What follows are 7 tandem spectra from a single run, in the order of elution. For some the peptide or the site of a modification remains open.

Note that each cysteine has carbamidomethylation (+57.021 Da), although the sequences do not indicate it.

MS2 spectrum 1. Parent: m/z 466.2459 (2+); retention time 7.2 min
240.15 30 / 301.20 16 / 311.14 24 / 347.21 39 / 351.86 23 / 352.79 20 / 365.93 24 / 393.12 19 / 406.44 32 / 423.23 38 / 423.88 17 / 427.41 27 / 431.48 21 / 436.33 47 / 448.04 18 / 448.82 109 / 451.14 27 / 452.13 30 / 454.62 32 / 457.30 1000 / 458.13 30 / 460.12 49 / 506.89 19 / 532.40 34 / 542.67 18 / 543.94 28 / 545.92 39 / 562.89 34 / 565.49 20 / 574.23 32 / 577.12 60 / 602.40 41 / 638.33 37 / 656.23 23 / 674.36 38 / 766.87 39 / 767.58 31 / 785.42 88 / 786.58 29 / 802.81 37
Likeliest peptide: EEERLQK (outside chance, 30%); alternatively EQERLEK (outside chance, 25%)
Another sequence also explains some of the peaks.
Neutral mass: 930.477 Da
Peaks accounted for, assuming the first:
| m/z | ion |
|---|---|
| 785.42 | b6 |
| 656.23 | y5-NH3 |
| 457.30 | prec-H2O++ |
| 786.58 | b6 iso1 |

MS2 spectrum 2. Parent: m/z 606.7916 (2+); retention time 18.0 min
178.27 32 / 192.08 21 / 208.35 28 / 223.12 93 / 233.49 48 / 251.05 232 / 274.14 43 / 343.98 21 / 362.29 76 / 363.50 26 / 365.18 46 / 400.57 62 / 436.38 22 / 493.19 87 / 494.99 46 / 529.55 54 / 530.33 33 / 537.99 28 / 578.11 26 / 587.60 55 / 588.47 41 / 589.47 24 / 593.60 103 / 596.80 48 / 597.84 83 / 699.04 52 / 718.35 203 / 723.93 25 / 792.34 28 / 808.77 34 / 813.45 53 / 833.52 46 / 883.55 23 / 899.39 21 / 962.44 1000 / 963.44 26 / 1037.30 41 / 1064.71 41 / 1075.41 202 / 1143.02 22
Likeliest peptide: unidentified
Neutral mass: 1211.569 Da

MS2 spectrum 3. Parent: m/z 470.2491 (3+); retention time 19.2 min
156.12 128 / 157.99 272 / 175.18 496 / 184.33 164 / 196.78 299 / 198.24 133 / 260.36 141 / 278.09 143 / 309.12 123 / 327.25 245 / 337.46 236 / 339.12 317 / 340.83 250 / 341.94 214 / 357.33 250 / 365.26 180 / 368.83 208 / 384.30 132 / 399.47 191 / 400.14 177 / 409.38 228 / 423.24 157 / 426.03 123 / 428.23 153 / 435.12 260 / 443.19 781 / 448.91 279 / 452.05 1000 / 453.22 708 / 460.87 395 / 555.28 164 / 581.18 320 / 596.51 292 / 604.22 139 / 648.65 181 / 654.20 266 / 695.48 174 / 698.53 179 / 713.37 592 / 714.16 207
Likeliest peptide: GAREVELLGDGHR (uncertain, 45%)
Neutral mass: 1407.725 Da
Peaks accounted for:
| m/z | ion |
|---|---|
| 175.18 | y1 |
| 654.20 | y6 |
| 384.30 | y7++ |
| 448.91 | y8++ |
| 435.12 | b8++ |
| 157.99 | y1-NH3 |

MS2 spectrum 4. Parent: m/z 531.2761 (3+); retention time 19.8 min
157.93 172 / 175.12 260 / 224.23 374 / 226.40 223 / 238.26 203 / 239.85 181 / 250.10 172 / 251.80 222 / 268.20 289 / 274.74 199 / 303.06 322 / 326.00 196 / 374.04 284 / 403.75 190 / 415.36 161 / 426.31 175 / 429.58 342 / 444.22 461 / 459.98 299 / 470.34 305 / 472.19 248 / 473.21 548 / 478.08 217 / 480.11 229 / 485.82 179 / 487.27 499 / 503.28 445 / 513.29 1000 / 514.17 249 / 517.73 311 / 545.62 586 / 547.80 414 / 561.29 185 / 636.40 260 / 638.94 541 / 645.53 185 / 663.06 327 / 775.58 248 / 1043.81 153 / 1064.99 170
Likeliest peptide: no confident match
Neutral mass: 1590.806 Da

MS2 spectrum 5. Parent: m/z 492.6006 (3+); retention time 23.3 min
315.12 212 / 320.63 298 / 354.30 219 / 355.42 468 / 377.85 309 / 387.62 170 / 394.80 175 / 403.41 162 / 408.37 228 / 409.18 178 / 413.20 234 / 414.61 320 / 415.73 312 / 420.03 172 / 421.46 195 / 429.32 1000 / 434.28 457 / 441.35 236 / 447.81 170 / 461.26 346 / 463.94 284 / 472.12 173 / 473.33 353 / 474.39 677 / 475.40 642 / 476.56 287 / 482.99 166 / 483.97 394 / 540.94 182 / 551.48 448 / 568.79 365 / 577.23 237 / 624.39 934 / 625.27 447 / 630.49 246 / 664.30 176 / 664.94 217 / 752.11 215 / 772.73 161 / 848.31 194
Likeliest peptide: unknown
Neutral mass: 1474.780 Da

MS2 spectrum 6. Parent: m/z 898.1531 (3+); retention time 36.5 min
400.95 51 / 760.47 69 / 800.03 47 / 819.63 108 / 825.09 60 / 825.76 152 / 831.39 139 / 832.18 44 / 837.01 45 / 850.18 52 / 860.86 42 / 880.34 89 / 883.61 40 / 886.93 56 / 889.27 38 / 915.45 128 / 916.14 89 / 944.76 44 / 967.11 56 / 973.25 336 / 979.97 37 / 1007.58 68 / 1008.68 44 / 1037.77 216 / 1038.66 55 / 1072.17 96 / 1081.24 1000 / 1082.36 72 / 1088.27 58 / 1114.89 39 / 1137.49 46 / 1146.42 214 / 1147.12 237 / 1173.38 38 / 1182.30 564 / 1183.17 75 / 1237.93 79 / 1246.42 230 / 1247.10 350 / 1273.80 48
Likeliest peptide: LDFSALKVTLSGGM[Oxidation]ALQLAAAERWK (favoured, 75%)
Neutral mass: 2691.437 Da
Peaks accounted for:
| m/z | ion |
|---|---|
| 831.39 | y7 |
| 1072.17 | y9 |
| 1088.27 | b10 |
| 967.11 | b19++ |
| 1037.77 | b21++ |
| 1273.80 | b24++ |

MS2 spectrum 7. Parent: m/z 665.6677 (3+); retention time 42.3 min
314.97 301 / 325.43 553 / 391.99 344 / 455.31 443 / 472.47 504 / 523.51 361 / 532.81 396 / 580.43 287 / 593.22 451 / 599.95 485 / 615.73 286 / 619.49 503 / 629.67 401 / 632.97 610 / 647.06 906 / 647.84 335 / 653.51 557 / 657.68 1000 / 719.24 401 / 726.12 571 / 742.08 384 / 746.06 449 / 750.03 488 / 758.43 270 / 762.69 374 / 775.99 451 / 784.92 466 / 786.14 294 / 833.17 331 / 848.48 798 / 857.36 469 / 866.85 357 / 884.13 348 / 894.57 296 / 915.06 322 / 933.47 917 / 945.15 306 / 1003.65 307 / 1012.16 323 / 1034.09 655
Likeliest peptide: GIGHDVEGFSRHVGSEGVR (outside chance, 25%)
Neutral mass: 1993.981 Da
Peaks accounted for:
| m/z | ion |
|---|---|
| 615.73 | y11++ |
| 758.43 | y14++ |
| 647.06 | b12++ |
| 833.17 | b16++ |
| 894.57 | b9-H2O |

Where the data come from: Digestion of the proteins employed trypsin. Instrument: LTQ Orbitrap, CID. The fragment scans are low resolution (about ±0.5 m/z).